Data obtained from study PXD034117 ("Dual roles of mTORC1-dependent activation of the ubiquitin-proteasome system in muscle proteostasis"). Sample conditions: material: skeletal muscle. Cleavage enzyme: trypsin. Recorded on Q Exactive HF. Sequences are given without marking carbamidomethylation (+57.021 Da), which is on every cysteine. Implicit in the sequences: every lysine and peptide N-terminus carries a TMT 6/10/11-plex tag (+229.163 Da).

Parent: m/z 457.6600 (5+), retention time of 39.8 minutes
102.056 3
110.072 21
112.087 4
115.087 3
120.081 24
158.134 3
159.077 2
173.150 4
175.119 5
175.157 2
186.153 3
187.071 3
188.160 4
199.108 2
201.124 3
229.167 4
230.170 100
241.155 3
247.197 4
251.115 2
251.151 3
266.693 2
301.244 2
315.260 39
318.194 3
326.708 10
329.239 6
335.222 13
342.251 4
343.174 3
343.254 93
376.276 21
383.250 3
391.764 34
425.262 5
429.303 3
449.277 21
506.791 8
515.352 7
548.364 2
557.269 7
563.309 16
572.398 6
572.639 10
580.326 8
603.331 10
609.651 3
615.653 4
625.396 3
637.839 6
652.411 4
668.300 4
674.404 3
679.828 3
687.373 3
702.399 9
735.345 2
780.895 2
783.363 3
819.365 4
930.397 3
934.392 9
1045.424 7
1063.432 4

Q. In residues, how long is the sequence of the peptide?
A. Residues: 15.

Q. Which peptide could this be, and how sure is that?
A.
1) IPEGERVDFDDIHRK - 0.90

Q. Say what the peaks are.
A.
376.28  y(1)
266.69  y(2)^2
335.22  y(3)^2
391.76  y(4)^2
449.28  y(5)^2
506.79  y(6)^2
580.33  y(7)^2
637.84  y(8)^2
687.37  y(9)^2
572.64  y(12)^3
615.65  y(13)^3
343.25  b(1)
563.31  b(8)^2
515.35  y(2)-NH3
652.41  y(3)-NH3
326.71  y(3)-NH3^2
383.25  y(4)-NH3^2
315.26  a(1)
159.08  internal EG-CO
187.07  internal EG
251.15  internal IH
343.17  internal GER
102.06  immonium E
110.07  immonium H
112.09  immonium R-NH3
120.08  immonium F
230.17  whole tag

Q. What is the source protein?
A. Troponin T, slow skeletal muscle (Tnnt1, O88346), residues 55 to 69.